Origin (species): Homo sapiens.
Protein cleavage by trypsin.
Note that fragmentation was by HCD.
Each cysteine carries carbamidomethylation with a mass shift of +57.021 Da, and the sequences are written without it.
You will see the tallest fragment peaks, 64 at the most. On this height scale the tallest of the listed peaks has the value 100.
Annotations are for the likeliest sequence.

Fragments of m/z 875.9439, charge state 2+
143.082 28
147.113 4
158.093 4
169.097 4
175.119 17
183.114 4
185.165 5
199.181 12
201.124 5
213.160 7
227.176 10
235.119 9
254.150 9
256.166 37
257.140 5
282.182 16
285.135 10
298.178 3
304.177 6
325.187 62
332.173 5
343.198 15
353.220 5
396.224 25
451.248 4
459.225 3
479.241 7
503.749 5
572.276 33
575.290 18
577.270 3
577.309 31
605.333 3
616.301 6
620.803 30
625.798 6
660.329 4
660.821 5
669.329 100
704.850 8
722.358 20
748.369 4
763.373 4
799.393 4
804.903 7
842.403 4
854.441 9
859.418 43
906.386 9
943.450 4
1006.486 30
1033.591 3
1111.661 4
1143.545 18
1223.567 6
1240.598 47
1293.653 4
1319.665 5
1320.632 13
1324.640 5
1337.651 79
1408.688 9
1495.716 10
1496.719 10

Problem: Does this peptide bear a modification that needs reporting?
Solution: Yes, it is modified: carbamylation on the N-terminus.

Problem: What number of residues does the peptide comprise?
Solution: The peptide is 15 residues long.

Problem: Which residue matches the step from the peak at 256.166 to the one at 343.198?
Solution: Difference 87.032, in line with serine (S) (residue mass 87.032).

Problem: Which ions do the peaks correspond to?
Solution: 175.12 (y1), 575.29 (y5), 722.36 (y6), 859.42 (y7), 1006.49 (y8), 503.75 (y8++), 1143.55 (y9), 572.28 (y9++), 1240.60 (y10), 620.80 (y10++), 1337.65 (y11), 669.33 (y11++), 1408.69 (y12), 704.85 (y12++), 1495.72 (y13), 748.37 (y13++), 804.90 (y14++), 143.08 (b1), 256.17 (b2), 343.20 (b3), 158.09 (y1-NH3), 1223.57 (y10-NH3), 1320.63 (y11-NH3), 660.33 (y11-H2O++), 660.82 (y11-NH3++), 325.19 (b3-H2O), 396.22 (b4-H2O), 169.10 (int AP), 183.11 (int LS-H2O), 201.12 (int LS), 235.12 (int PH), 257.14 (int HF-CO), 285.14 (int HF), 332.17 (int PPH), 479.24 (int PPHF), 616.30 (int PPHFH), 763.37 (int PPHFHF), 1496.72 (y13 isotope)

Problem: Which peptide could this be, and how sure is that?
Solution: [+43.0058]-VLSAPPHFHFGQTNR
Conf.: 99%
Next best: none close